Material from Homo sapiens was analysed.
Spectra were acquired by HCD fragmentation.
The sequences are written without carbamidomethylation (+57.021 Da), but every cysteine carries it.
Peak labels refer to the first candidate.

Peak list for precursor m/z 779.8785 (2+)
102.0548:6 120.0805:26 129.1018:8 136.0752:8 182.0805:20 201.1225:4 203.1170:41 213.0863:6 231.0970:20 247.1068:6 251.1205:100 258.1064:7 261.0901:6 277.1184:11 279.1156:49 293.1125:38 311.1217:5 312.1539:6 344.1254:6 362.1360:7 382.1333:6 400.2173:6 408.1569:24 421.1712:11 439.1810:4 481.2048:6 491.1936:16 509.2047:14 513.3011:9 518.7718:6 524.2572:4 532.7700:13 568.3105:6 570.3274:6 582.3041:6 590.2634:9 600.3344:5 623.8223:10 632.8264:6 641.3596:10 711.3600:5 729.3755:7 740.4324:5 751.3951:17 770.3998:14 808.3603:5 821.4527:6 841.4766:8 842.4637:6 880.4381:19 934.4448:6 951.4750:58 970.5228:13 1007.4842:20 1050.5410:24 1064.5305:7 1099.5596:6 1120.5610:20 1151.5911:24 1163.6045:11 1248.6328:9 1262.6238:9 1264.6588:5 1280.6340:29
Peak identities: 182.0805 is y1 +Y | 311.1217 is y2 +E | 439.1810 is y3 +Q | 751.3951 is y6 +KAL | 880.4381 is y7 +E | 951.4750 is y8 +A | 1050.5410 is y9 +V | 1151.5911 is y10 +T | 1280.6340 is y11 +E | 279.1156 is b2 +FM | 408.1569 is b3 +E | 509.2047 is b4 +T | 1007.4842 is b9 | 1120.5610 is b10 +L | 1248.6328 is b11 +Q | 293.1125 is y2-H2O | 421.1712 is y3-H2O | 934.4448 is y8-NH3 | 1262.6238 is y11-H2O | 491.1936 is b4-H2O | 590.2634 is b5-H2O | 251.1205 is a2 | 201.1225 is internal TV | 213.0863 is internal ET-H2O | 231.0970 is internal ET | 258.1064 is internal QE | 261.0901 is internal ME | 344.1254 is internal MET-H2O | 362.1360 is internal MET | 400.2173 is internal AEKA | 102.0548 is Imm-E | 120.0805 is Imm-F | 136.0752 is Imm-Y
Best candidate: FMETVAEKALQEY
Est. probability: 99%
Close rivals: none
From protein: Clusterin (CLU, P10909)
Protein's organism: Homo sapiens